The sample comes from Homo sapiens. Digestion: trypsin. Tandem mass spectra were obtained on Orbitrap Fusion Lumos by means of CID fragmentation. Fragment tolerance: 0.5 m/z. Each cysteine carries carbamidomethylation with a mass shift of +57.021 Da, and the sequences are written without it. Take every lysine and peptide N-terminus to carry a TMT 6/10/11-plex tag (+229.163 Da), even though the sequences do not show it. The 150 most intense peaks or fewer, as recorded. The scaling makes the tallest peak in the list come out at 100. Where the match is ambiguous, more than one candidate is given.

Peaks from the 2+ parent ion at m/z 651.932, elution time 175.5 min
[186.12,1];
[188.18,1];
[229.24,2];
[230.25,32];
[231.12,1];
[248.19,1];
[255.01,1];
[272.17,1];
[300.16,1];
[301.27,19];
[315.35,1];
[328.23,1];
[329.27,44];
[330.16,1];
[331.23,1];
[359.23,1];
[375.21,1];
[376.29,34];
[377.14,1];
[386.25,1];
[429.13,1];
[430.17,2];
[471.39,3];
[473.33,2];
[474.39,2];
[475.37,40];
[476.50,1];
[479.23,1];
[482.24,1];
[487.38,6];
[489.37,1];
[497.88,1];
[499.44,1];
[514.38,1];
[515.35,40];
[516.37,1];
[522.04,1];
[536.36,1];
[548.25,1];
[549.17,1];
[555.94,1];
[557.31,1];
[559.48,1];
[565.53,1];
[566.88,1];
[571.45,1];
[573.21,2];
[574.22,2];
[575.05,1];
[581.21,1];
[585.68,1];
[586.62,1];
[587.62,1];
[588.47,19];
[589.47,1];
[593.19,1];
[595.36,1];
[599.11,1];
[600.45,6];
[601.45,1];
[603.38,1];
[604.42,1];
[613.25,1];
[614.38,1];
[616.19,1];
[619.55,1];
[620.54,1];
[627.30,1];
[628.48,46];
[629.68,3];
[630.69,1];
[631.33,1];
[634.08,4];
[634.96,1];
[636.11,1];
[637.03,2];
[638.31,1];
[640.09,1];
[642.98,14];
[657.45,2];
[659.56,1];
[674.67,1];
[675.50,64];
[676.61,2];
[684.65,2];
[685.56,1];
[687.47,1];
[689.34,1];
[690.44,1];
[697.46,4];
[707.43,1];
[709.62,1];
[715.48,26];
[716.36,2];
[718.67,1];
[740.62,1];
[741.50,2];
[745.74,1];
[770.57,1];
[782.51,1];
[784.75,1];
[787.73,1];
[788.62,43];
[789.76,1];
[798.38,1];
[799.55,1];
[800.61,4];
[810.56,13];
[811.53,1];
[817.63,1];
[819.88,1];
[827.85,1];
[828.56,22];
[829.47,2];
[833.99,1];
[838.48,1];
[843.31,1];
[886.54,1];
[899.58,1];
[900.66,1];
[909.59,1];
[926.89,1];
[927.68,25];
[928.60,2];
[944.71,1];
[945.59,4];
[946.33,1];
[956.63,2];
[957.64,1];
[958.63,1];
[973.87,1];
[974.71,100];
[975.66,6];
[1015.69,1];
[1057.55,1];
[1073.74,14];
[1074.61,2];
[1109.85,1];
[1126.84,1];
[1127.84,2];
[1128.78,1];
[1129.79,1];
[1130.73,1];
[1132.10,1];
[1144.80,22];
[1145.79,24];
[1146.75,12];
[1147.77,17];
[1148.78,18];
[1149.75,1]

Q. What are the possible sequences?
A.
  VWLSIVK | confident, 99%

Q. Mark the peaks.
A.
  376.29 y1
  475.37 y2
  588.47 y3
  675.50 y4
  788.62 y5
  974.71 y6
  329.27 b1
  515.35 b2
  628.48 b3
  715.48 b4
  828.56 b5
  927.68 b6
  697.46 b4-H2O
  810.56 b5-H2O
  301.27 a1
  487.38 a2
  600.45 a3
  800.61 a5
  642.98 p-H2O++
  377.14 y1 isotope
  476.50 y2 isotope
  516.37 b2 isotope
  589.47 y3 isotope
  676.61 y4 isotope
  716.36 b4 isotope
  789.76 y5 isotope
  811.53 b5-H2O isotope
  829.47 b5 isotope
  928.60 b6 isotope
  975.66 y6 isotope

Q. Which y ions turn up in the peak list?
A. y1, y2, y3, y4, y5 and y6.